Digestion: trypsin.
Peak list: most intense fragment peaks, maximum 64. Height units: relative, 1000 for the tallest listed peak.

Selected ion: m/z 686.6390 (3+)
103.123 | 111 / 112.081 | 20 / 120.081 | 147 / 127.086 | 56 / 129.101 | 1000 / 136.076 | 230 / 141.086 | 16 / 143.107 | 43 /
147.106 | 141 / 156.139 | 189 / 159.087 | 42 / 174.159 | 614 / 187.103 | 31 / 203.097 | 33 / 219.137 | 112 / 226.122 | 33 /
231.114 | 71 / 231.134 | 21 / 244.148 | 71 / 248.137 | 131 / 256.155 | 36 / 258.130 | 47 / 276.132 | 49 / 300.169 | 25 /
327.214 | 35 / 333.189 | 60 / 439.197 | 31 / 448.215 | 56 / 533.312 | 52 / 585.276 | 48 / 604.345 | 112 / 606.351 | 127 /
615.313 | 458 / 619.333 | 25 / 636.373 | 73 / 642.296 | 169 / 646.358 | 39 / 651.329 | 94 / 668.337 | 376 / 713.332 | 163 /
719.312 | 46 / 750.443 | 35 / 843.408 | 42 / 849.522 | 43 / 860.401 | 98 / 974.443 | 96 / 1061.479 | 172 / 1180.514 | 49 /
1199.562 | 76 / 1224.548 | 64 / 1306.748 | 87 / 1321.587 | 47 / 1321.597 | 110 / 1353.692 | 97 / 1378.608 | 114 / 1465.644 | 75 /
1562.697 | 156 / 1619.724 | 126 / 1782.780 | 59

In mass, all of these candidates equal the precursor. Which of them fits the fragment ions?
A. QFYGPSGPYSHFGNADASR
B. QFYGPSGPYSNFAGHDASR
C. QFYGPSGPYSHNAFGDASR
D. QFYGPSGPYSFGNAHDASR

Candidate B. Number of matched b and y ions: 13 for A, 17 for B, 13 for C and 14 for D.

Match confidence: confident, 99%
Ion assignments: [(136.076, "imm(Y)"), (1061.479, "y10"), (642.296, "y6"), (713.332, "y7"), (1562.697, "y15"), (120.081, "imm(F)"), (248.137, "a2"), (1619.724, "y16"), (1378.608, "y13"), (1321.597, "y12"), (860.401, "y8"), (974.443, "y9"), (1465.644, "y14"), (1224.548, "y11"), (333.189, "y3"), (1782.780, "y17"), (448.215, "y4"), (276.132, "b2"), (1180.514, "b11-H2O"), (585.276, "y5"), (719.312, "b7-H2O"), (439.197, "b3")]